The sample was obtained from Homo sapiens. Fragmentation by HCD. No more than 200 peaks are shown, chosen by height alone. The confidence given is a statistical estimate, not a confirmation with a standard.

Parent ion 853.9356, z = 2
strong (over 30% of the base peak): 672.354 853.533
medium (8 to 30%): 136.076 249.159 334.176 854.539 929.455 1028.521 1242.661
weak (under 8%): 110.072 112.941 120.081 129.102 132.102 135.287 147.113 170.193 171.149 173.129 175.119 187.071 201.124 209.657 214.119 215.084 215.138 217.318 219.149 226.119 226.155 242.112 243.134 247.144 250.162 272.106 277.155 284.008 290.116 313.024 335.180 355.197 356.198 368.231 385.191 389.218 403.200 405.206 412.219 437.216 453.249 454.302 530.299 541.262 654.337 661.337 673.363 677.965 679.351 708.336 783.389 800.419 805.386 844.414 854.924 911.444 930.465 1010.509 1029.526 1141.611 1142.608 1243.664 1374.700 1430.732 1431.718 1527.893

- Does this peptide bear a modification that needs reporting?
  No, none.

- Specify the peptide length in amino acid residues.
  The peptide is 15 residues long.

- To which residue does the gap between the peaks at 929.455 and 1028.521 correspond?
  Measured gap 99.066 versus residue mass 99.068: a match to valine (V).

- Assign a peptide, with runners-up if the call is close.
  YLGMTLVEQPKGEEL - 0.99

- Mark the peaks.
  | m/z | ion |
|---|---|
| 672.354 | y6 |
| 249.159 | a2 |
| 136.076 | immonium Y |
| 334.176 | b3 |
| 1028.521 | y9 |
| 1242.661 | y11 |
| 929.455 | y8 |
| 673.363 | y6 isotope |
| 1430.732 | y13 |
| 1141.611 | y10 |
| 277.155 | b2 |
| 1029.526 | y9 isotope |
| 226.155 | internal PK |
| 911.444 | y8-H2O |
| 541.262 | internal PKGEE |
| 1142.608 | y10 isotope |
| 783.389 | y7-NH3 |
| 1243.664 | y11 isotope |
| 930.465 | y8 isotope |
| 800.419 | y7 |
| 661.337 | b6-H2O |
| 654.337 | y6-H2O |
| 243.134 | y2-H2O |
| 215.138 | internal TL |
| 403.200 | internal LGMT |
| 412.219 | internal PKGE |
| 679.351 | b6 |
| 290.116 | internal GMT |
| 1010.509 | y9-H2O |
| 250.162 | a2 isotope |
| 272.106 | internal GMT-H2O |
| 335.180 | b3 isotope |
| 187.071 | internal GE |
| 132.102 | y1 |
| 226.119 | internal QP |

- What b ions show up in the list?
  b2, b3 and b6.

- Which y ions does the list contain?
  y1, y6, y7, y8, y9, y10, y11 and y13.

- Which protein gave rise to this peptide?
  Low density lipoprotein receptor adapter protein 1 (LDLRAP1, Q5SW96), residues 52 to 66.

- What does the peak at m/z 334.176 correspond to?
  The signal at m/z 334.176 is annotated b3: the first 3 residues (YLG), charge 1+.